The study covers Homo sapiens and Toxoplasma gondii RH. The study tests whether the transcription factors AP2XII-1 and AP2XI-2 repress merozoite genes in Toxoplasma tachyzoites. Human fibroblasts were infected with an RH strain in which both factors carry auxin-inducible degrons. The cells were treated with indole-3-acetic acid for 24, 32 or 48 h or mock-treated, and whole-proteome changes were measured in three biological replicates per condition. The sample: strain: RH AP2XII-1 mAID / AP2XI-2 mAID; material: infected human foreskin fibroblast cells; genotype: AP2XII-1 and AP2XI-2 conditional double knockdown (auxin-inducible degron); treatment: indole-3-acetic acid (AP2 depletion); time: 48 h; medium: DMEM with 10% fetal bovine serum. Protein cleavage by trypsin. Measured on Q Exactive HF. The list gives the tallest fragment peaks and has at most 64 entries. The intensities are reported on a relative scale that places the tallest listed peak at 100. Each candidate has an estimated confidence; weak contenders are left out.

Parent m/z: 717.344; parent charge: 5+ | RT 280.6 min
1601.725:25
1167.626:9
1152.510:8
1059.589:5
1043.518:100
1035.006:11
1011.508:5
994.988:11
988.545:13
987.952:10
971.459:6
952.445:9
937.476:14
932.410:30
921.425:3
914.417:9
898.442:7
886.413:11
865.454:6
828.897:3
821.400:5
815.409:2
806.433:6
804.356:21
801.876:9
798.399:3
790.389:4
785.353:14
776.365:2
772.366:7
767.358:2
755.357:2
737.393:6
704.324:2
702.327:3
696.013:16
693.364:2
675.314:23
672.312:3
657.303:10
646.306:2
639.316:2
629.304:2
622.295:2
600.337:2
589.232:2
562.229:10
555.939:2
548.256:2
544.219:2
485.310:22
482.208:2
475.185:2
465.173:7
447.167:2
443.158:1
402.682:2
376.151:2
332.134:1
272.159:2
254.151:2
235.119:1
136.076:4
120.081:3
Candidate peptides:
1. HPDDPLEQYGLTMPDFDNLLDKYQHDPQIK, probability 0.99
Chemical formula: C160H236N40O52S
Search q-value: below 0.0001
Source protein: Uncharacterized protein (BN1205_030370, B9PZT0)
Protein positions: 95-124
Protein's organism: Toxoplasma gondii
Observed mass: 3581.684 Da
Peak labels: 1043.52 y17²⁺, 932.41 b8, 675.31 b6, 485.31 y4, 804.36 b7, 696.01 y17³⁺, 937.48 y15²⁺, 1035.01 y17-NH3²⁺, 994.99 y16²⁺, 657.30 b6-H2O, 562.23 b5, 914.42 b8-H2O, 1152.51 b10, 465.17 b4, 806.43 y13²⁺, 865.45 y7, 737.39 y6, 1011.51 y8-NH3, 136.08 immonium Y, 120.08 immonium F, 447.17 b4-H2O, 272.16 int(GLT), 600.34 y5, 544.22 b5-H2O, 475.19 int(PDFD), 402.68 b7²⁺, 254.15 int(GLT-H2O), 332.13 b3-H2O, 235.12 b2